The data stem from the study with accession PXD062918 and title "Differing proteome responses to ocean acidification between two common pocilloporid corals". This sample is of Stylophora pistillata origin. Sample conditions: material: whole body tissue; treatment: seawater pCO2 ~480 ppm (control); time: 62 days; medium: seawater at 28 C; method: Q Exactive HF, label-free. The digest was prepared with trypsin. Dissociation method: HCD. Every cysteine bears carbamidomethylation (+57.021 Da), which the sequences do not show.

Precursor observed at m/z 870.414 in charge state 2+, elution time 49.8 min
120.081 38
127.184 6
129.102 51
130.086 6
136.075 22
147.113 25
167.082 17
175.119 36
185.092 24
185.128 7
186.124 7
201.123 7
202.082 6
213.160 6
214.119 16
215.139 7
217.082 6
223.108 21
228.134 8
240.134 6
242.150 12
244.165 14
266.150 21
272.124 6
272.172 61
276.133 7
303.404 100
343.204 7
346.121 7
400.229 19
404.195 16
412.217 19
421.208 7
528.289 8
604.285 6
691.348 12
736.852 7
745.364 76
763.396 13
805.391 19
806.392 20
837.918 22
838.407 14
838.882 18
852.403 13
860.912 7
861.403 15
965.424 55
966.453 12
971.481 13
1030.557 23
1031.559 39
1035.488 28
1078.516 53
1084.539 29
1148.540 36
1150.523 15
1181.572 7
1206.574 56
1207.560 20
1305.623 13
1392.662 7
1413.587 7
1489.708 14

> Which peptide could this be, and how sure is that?
SYPSVQLCNYQGPAR
Est. probability: 99%
Alternative assignments: n/a

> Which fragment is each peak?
[(745.364, "y13 2+"), (1206.574, "y10"), (965.424, "y8"), (1078.516, "y9"), (175.119, "y1"), (136.075, "Imm-Y"), (223.108, "a2"), (400.229, "y4"), (412.217, "PSVQ internal"), (805.391, "y7"), (861.403, "parent-H2O 2+"), (1489.708, "y13"), (1305.623, "y11"), (691.348, "y6"), (528.289, "y5"), (1392.662, "y12"), (343.204, "y3"), (736.852, "y13-NH3 2+")]

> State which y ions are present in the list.
y1, y3, y4, y5, y6, y7, y8, y9, y10, y11, y12 and y13.

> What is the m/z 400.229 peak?
m/z 400.229 is y4: the last 4 residues (GPAR), charge 1+.

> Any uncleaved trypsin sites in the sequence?
Missed sites: 0.

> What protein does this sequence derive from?
Nuclear factor NF-kappa-B p105 subunit (NFKB1, A0A2B4SD15), residues 81 to 95.